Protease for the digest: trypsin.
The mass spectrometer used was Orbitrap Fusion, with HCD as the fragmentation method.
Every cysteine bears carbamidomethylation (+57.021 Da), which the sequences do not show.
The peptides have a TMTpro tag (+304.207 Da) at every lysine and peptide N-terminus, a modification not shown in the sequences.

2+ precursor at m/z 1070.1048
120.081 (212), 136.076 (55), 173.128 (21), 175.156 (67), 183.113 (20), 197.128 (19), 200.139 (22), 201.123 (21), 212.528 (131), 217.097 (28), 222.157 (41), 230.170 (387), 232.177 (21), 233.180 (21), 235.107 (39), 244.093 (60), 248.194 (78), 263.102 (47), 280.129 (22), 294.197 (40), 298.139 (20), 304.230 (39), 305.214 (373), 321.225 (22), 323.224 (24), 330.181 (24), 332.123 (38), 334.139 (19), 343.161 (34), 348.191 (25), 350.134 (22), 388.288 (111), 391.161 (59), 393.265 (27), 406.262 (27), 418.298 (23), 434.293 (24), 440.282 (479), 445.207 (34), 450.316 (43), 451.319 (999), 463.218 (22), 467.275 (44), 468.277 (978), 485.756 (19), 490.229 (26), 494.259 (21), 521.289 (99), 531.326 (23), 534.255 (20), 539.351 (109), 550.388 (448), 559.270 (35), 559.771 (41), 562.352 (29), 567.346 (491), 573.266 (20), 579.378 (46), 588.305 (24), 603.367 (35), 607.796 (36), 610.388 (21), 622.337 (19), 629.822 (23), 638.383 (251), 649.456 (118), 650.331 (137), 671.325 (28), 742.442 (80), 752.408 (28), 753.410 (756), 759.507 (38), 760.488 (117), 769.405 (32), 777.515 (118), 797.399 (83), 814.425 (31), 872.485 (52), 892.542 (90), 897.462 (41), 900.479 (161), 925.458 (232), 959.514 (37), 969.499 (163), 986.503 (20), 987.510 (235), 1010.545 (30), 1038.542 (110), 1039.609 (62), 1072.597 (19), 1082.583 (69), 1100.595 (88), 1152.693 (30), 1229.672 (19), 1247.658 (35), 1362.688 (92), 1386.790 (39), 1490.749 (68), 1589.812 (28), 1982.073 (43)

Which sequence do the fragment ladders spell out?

Given a precursor m/z of 1070.1048 and a charge of 2+, the neutral mass equals 2138.195 Da.

y ladder, starting at 19.018 for water plus a proton, read from the C-terminus:
y1 451.319: +432.301 = K(+304.21)
y2 550.388: +99.069 = V
y3 649.456: +99.068 = V
y4 777.515: +128.059 = Q
y5 892.542: +115.027 = D
y6 1039.609: +147.067 = F
y7 1152.693: +113.084 = L/I
y9 1386.790: +234.097 = a gap that could be A + Y, or F + S, or H + P
The gap from the last y ion to the whole peptide (MH+) is 752.41, which corresponds to a gap, not read here

b series | from N-terminus | start H+ (1.007):
b1 468.277: +467.270 = Y with the terminal +304.21
b2 567.346: +99.069 = V
b3 638.383: +71.037 = A
b4 753.410: +115.027 = D
b5 900.479: +147.069 = F
b6 987.510: +87.031 = S
b7 1100.595: +113.085 = L/I
b8 1247.658: +147.063 = F
b9 1362.688: +115.030 = D
b10 1490.749: +128.061 = Q
b11 1589.812: +99.063 = V
Whole peptide (MH+, less water) minus the last b ion: 531.38 = a gap that could be K(+304.21) + V

Match = YVADFSLFDQVVK, mass (calc.) = 2138.191 Da. The masses do not tell L from I, so that choice is not read from the ladders.

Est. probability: 0.99
Ion assignments: y1 at 451.319; b1 at 468.277; b4 at 753.410; b2 at 567.346; a1 at 440.282; y2 at 550.388; tag ion at 305.214; b3 at 638.383; b6 at 987.510; Imm-F at 120.081; b6-H2O at 969.499; b5 at 900.479; y4 at 777.515; y3 at 649.456; y4-NH3 at 760.488; a2 at 539.351; b9 at 1362.688; y5 at 892.542; b7 at 1100.595; b7-H2O at 1082.583; b10 at 1490.749; y6 at 1039.609; DQ internal at 244.093; FDQ internal at 391.161; Imm-Y at 136.076; a5 at 872.485; DF internal at 263.102; y9 at 1386.790; FS internal at 235.107; y4-H2O at 759.507; DFS-H2O internal at 332.123; a6 at 959.514; b8 at 1247.658; DQV internal at 343.161; y7 at 1152.693; b11 at 1589.812; FS-H2O internal at 217.097; FDQV internal at 490.229; FSL internal at 348.191; FSL-H2O internal at 330.181; y1-NH3 at 434.293; DFS internal at 350.134; DFSL internal at 463.218; SL internal at 201.123; a3 at 610.388; SL-CO internal at 173.128; SL-H2O internal at 183.113; a7 at 1072.597; ADF internal at 334.139